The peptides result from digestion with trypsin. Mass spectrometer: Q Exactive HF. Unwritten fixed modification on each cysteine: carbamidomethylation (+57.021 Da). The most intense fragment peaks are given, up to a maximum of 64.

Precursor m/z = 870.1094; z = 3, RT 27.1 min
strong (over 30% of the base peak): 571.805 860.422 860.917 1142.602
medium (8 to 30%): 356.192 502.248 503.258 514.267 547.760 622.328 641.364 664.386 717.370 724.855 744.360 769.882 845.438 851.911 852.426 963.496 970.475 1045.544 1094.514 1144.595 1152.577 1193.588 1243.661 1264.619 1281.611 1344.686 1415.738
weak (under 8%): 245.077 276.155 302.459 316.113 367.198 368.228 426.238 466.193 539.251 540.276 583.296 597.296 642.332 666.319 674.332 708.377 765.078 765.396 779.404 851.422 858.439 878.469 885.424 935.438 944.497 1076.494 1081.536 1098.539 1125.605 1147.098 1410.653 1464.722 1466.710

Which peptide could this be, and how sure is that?
1. EDAPAAKPDQAVATTPTVQSKPEEK (99%)

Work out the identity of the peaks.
{"b_2": 245.077, "y_2": 276.155, "b_3": 316.113, "PAAK internal": 368.228, "PTVQ internal": 426.238, "b_5-H2O": 466.193, "y_4": 502.248, "y_9-H2O 2+": 514.267, "b_11-NH3 2+": 539.251, "b_11 2+": 547.760, "y_10 2+": 571.805, "b_12 2+": 597.296, "y_11 2+": 622.328, "PTVQSK internal": 641.364, "b_7-NH3": 666.319, "b_14-H2O 2+": 674.332, "y_13 2+": 708.377, "y_6": 717.370, "b_15-H2O 2+": 724.855, "y_7": 845.438, "y_8": 944.497, "y_18 2+": 963.496, "y_9": 1045.544, "b_11-H2O": 1076.494, "b_11": 1094.514, "y_10": 1142.602, "y_22 2+": 1147.098, "b_12": 1193.588, "y_11": 1243.661, "b_13": 1264.619, "y_12": 1344.686, "y_13": 1415.738, "b_15": 1466.710}

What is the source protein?
Uncharacterized protein (100677997, A0A7M7IVL4), residues 295 to 319.

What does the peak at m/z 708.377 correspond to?
m/z 708.377 is due to y_13 2+, that is, the last 13 residues (ATTPTVQSKPEEK), charge 2+.

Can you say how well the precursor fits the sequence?
The m/z calculates to 870.1082, so the error is +1.4 ppm.